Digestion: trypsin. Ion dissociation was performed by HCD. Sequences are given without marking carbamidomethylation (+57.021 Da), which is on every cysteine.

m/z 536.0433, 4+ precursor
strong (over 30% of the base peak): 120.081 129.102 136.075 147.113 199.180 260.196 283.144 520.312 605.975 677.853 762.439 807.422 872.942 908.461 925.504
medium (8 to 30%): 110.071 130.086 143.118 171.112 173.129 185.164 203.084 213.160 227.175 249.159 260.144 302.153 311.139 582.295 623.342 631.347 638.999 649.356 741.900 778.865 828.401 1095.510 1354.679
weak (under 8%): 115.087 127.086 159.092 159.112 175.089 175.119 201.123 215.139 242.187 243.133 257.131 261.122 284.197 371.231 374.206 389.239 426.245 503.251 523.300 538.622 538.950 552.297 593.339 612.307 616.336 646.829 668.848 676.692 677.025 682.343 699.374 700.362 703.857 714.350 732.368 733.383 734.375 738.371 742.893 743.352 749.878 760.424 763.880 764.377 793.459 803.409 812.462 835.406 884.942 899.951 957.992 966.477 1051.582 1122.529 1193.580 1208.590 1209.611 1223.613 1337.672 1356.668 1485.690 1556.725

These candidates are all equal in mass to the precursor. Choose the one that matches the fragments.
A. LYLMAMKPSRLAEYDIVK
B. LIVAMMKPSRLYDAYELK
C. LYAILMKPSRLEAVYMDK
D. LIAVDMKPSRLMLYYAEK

B
The b and y ion matches total 2 for A, 18 for B, 3 for C and 7 for D.

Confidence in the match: very high
Fragment annotation: 129.102 [y1-H2O], 130.086 [y1-NH3], 136.075 [imm Y], 143.118 [int VA-CO], 147.113 [y1], 171.112 [int VA], 175.089 [int AM-CO], 185.164 [int IV-CO], 199.180 [a2], 203.084 [int AM], 213.160 [int IV], 215.139 [int EL-CO], 227.175 [b2], 242.187 [y2-H2O], 243.133 [int EL], 260.144 [int MK], 260.196 [y2], 284.197 [int IVA], 302.153 [int VAM], 371.231 [y3-H2O], 389.239 [y3], 538.622 [y13³⁺], 552.297 [y4], 582.295 [y14³⁺], 605.975 [y15³⁺], 623.342 [y5], 638.999 [y16³⁺], 668.848 [y11-H2O²⁺], 676.692 [y17³⁺], 677.025 [y17³⁺ iso1], 677.853 [y11²⁺], 732.368 [int PSRLYD], 733.383 [y12-NH3²⁺], 738.371 [y6], 741.900 [y12²⁺], 807.422 [y13²⁺], 872.942 [y14²⁺], 899.951 [y15-NH3²⁺], 908.461 [y15²⁺], 957.992 [y16²⁺], 1337.672 [y11-NH3]
Likely interfering peptide: FYLEPYLK, 2+, precursor 536.79. Ions: 311.139 [b2], 520.312 [y4], 649.356 [y5], 762.439 [y6], 925.504 [y7]